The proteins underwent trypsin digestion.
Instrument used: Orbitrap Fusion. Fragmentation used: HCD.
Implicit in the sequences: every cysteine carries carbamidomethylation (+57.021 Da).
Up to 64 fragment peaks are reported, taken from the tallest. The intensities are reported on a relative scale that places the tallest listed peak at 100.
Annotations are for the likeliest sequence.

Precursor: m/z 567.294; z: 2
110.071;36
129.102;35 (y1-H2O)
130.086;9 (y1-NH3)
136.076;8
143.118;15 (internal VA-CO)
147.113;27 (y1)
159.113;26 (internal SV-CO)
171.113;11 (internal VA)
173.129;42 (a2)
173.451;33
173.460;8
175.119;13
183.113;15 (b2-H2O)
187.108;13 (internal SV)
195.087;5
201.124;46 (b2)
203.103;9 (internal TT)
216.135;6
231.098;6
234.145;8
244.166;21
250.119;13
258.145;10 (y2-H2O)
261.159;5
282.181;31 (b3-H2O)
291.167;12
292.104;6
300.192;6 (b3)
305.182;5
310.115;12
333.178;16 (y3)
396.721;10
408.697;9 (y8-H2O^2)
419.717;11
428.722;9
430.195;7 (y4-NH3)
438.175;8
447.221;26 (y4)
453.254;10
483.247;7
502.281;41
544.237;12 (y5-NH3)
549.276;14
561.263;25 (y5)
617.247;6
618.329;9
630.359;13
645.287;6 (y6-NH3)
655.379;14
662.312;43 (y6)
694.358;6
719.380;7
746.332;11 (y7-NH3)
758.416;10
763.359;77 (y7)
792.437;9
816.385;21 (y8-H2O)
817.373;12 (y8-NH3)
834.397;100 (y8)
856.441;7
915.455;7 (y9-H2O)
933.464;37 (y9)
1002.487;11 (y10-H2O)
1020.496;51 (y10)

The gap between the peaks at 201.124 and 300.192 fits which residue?
They sit 99.068 apart, and that matches valine (V) (residue mass 99.068).

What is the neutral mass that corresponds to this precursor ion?
Applying (m/z − 1.00728) × 2 yields 1132.573 Da.

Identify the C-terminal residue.
Lysine (K)

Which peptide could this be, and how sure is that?
- ISVATTNNGEK | 0.99